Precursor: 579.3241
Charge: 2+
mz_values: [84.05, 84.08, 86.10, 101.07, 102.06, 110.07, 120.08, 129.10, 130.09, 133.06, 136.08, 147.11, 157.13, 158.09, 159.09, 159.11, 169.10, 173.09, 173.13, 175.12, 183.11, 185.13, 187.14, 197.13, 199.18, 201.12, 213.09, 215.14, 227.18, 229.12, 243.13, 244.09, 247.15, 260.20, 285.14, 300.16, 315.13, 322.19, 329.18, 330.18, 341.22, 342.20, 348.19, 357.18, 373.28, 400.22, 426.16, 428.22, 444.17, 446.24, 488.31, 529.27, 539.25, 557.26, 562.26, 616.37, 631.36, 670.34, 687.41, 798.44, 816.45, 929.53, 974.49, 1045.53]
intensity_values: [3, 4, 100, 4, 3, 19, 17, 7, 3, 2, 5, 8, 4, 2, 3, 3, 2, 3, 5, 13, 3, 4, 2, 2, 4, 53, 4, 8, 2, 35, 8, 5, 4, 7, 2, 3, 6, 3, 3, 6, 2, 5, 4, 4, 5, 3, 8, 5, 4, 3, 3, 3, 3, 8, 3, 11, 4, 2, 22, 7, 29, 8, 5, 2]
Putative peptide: DLIEAGADIIK (99%)
Precursor mass error: -0.3 ppm
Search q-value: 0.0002
From protein: GMP reductase (guaB3, A0ABY3ZAC7)
Organism: Streptomyces rimosus
Observed mass: 1156.634 Da
Residues whose order the peaks leave open: D1-L2, G6-A7
Identified fragments: 86.10 Imm-L/I | 201.12 a2 | 229.12 b2 | 816.45 y8 | 687.41 y7 | 616.37 y6 | 215.14 int IE-CO | 929.53 y9 | 243.13 int IE | 147.11 y1 | 129.10 y1-H2O | 260.20 y2 | 798.44 y8-H2O | 315.13 int AGAD | 342.20 b3 | 373.28 y3 | 244.09 int GAD | 357.18 int GADI | 84.08 Imm-K-NH3 | 199.18 int LI-CO | 130.09 y1-NH3 | 300.16 int ADI | 84.05 Imm-E-H2O | 488.31 y4 | 102.06 Imm-E | 670.34 b7 | 227.18 int LI

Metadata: The sample comes from Streptomyces rimosus subsp. rimosus. Digestion protease: trypsin. Spectra from Q Exactive HF. These are deconvoluted peaks, so an ion of higher charge, the precursor included, can appear at its 1+ m/z.